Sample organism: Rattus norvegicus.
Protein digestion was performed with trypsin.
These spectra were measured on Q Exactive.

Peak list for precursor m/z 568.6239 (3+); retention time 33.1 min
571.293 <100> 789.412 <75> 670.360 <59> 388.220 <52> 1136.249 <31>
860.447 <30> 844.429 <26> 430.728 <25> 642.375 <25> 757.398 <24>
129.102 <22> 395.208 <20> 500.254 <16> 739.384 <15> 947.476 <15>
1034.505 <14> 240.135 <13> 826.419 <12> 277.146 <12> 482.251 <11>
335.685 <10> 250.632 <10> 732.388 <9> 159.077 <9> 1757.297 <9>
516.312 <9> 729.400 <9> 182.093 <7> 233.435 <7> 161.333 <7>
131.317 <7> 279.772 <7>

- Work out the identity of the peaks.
  y4 = 388.220, y5 = 516.312, y7 = 732.388, y8 = 789.412, y8 2+ = 395.208, y9 = 860.447, y9 2+ = 430.728, y10 = 947.476, y11 = 1034.505, b4 = 500.254, b4 2+ = 250.632, b5 = 571.293, b6 = 670.360, b6 2+ = 335.685, b7 = 757.398, b8 = 844.429, y1-H2O = 129.102, b4-H2O = 482.251, b5-H2O 2+ = 277.146, b7-H2O = 739.384, b8-H2O = 826.419, a7 = 729.400, int SA = 159.077

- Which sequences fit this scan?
  RQQSAVSSAGSEKPSGK
Posterior probability: 0.90